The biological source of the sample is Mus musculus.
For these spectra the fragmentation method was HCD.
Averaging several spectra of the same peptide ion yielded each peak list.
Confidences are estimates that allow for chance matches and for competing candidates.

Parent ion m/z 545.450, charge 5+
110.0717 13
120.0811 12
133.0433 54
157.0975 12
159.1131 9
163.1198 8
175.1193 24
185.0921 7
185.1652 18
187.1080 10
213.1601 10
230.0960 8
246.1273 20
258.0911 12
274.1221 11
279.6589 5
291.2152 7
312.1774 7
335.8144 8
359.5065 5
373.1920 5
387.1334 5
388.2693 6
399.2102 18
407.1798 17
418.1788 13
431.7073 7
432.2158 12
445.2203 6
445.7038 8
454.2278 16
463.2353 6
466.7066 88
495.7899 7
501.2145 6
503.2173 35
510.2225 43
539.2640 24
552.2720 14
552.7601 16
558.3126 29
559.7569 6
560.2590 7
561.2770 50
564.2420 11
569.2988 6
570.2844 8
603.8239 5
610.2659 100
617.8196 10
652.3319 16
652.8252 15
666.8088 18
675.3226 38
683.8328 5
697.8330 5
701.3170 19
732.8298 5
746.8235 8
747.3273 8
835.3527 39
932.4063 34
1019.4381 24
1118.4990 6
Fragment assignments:
y1 +R 175.1193
y2 +H 312.1774
y3 +S 399.2102
y5 +EF 675.3226
y6 +C[Carbamidomethyl] 835.3527
y6^2 418.1788
y7 +P 932.4063
y7^2 466.7066
y8 +S 1019.4381
y8^2 510.2225
y9 +V 1118.4990
y9^2 559.7569
b6^2 445.7038
b7^2 +D 503.2173
b7^3 335.8144
b9^2 +VD 610.2659
b9^3 407.1798
b10^2 +L 666.8088
b11^2 +C[Carbamidomethyl] 746.8235
y8-H2O^2 501.2145
b4-H3PO4 558.3126
b4-H3PO4^2 279.6589
b7-H3PO4^2 454.2278
b9-H3PO4^2 561.2770
b10-H3PO4^2 617.8196
b11-H3PO4^2 697.8330
int(SP-CO) 157.0975
int(VS-CO) 159.1131
int(SP) 185.0921
int(LV-CO) 185.1652
int(VS) 187.1080
int(LV) 213.1601
int(PC[Carbamidomethyl]-CO) 230.0960
int(LC[Carbamidomethyl]-CO) 246.1273
int(PC[Carbamidomethyl]) 258.0911
int(LC[Carbamidomethyl]) 274.1221
int(C[Carbamidomethyl]LV) 373.1920
int(PC[Carbamidomethyl]E) 387.1334
int(PHDVD) 564.2420
Imm-H 110.0717
Imm-F 120.0811
Imm-C(cam) 133.0433
y9^2+i 560.2590
b11^2+i 747.3273
Ranked matches:
1) [iTRAQ4plex]-RSTS[Phospho]PHDVDLC[Carbamidomethyl]LVSPC[Carbamidomethyl]EFSHR | likely, 75%
2) [iTRAQ4plex]-RS[Phospho]TSPHDVDLC[Carbamidomethyl]LVSPC[Carbamidomethyl]EFSHR | unlikely, 15%
3) [iTRAQ4plex]-RST[Phospho]SPHDVDLC[Carbamidomethyl]LVSPC[Carbamidomethyl]EFSHR | unlikely, 10%
The doubt is over which residue is modified.